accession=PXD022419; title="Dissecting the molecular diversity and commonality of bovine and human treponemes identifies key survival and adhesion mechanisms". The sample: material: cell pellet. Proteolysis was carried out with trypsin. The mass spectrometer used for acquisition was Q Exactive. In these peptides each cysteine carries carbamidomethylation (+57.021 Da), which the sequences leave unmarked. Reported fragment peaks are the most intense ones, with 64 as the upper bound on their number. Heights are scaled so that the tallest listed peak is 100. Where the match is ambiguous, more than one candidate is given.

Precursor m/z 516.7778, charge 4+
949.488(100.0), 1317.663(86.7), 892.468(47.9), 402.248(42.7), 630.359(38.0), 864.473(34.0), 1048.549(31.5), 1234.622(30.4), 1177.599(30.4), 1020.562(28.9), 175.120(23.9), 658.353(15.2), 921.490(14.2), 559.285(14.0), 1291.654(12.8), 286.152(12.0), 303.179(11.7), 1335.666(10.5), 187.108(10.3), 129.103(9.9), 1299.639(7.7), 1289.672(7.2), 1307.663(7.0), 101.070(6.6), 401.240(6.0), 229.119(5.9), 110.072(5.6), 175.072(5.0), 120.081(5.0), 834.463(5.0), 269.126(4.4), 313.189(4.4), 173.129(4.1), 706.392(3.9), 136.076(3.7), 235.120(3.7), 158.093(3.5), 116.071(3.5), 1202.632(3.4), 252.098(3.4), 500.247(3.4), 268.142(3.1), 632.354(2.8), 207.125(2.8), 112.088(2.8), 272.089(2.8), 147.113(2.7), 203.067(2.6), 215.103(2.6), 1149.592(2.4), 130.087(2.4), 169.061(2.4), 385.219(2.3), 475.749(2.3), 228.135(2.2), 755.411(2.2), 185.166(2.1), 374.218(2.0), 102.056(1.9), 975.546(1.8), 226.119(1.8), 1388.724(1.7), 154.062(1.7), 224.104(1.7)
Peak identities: 949.488 -> b(9), 1317.663 -> b(13)-H2O, 892.468 -> b(8), 402.248 -> y(3), 630.359 -> y(5), 864.473 -> a(8), 1048.549 -> b(10), 1234.622 -> b(12), 1177.599 -> b(11), 1020.562 -> a(10), 175.120 -> y(1), 658.353 -> b(6), 921.490 -> a(9), 559.285 -> b(5), 286.152 -> y(2)-NH3, 303.179 -> y(2), 1335.666 -> b(13), 187.108 -> internal DV-CO, 101.070 -> immonium Q, 229.119 -> internal VE, 110.072 -> immonium H, 175.072 -> a(2), 235.120 -> internal PH, 158.093 -> y(1)-NH3, 500.247 -> y(4)-NH3, 207.125 -> internal PH-CO, 112.088 -> immonium R-NH3, 272.089 -> b(3)-H2O, 203.067 -> b(2), 215.103 -> internal DV, 385.219 -> y(3)-NH3, 228.135 -> internal VQ, 755.411 -> b(7), 102.056 -> immonium E, 1388.724 -> y(13)-H2O
Candidates:
1) DSSLRVPHGVEGTVIDVQR 0.99
PTMs: none
Backbone bonds with an ion: 14 of 18
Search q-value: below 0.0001